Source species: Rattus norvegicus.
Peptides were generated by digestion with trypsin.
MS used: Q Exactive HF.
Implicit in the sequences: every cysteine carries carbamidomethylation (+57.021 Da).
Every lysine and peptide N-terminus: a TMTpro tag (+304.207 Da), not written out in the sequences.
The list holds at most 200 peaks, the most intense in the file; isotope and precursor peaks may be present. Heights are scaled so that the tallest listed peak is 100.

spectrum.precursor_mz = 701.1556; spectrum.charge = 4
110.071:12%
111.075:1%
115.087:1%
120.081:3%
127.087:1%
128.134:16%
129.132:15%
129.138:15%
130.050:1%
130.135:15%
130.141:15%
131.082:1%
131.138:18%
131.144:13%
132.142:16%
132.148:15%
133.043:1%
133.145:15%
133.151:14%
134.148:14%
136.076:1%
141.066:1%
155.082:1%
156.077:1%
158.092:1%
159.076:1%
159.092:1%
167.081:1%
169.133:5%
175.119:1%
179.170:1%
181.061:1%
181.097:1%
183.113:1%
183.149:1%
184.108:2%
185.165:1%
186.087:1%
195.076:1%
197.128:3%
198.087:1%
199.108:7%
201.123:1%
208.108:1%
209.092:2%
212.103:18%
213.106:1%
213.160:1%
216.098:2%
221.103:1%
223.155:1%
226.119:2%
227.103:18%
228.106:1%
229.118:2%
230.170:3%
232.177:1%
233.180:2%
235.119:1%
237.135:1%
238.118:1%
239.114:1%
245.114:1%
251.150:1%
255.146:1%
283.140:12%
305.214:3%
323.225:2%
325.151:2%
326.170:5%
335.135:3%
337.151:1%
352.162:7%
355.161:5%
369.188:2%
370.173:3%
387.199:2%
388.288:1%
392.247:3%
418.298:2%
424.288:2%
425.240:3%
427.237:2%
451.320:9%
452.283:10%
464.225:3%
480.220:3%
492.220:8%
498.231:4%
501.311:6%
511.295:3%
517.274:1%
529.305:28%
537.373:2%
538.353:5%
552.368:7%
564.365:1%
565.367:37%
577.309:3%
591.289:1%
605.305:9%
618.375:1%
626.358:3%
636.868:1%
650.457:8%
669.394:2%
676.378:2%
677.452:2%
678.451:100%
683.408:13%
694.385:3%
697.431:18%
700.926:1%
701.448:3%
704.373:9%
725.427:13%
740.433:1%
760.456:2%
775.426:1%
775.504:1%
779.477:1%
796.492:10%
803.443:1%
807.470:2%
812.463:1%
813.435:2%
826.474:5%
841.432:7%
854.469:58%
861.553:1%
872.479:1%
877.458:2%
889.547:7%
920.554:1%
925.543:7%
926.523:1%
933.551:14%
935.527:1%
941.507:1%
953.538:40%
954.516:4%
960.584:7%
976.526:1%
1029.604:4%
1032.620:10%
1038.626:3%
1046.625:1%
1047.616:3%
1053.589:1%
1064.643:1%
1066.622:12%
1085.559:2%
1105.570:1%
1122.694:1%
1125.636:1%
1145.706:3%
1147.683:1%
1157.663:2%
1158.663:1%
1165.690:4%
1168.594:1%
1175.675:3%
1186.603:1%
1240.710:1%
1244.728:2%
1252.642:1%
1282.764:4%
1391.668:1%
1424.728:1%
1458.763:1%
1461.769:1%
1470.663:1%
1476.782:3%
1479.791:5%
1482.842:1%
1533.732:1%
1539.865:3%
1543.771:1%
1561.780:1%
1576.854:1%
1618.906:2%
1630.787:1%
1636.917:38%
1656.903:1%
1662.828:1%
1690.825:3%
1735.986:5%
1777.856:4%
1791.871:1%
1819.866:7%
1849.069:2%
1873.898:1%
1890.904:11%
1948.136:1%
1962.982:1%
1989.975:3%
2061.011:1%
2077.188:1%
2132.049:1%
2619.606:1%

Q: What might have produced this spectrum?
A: SHPVEVLVPGAEHIVHLMTK
Confidence in the match: 99%

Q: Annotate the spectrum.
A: y1+ 451.320; y2+ 552.368; y3+ 683.408; y4+ 796.492; y5+ 933.551; y6+ 1032.620; y7+ 1145.706; y8+ 1282.764; y10+ 1482.842; y11+ 1539.865; y12+ 1636.917; y13+ 1735.986; y14+ 1849.069; y15+ 1948.136; y16+ 2077.188; b1+ 392.247; b2+ 529.305; b3+ 626.358; b4+ 725.427; b5+ 854.469; b6+ 953.538; b7+ 1066.622; b8+ 1165.690; b13+ 1656.903; y12-H2O+ 1618.906; b2-H2O+ 511.295; b6-H2O+ 935.527; b8-H2O+ 1147.683; b9-H2O+ 1244.728; a2+ 501.311; a4+ 697.431; a5+ 826.474; a6+ 925.543; a7+ 1038.626; int(PGA) 226.119; int(PVE) 326.170; int(PGAE) 355.161; int(PVEV) 425.240; int(PGAEH) 492.220; int(PGAEHI) 605.305; H immonium 110.071; whole tag 305.214; reporter ion 128.134; reporter ion 129.132; reporter ion 129.138; reporter ion 130.135; reporter ion 130.141; reporter ion 131.138; reporter ion 131.144; reporter ion 132.142; reporter ion 132.148; reporter ion 133.145; reporter ion 133.151; reporter ion 134.148; H immonium isotope 111.075

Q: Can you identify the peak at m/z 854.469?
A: Ion b5+ is the peak at m/z 854.469: the first 5 residues (SHPVE), charge 1+.

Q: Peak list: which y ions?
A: y1, y2, y3, y4, y5, y6, y7, y8, y10, y11, y12, y13, y14, y15 and y16.

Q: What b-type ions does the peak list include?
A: b1, b2, b3, b4, b5, b6, b7, b8 and b13.

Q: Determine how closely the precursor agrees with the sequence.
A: Error +0.5 ppm vs. calculated m/z 701.1552.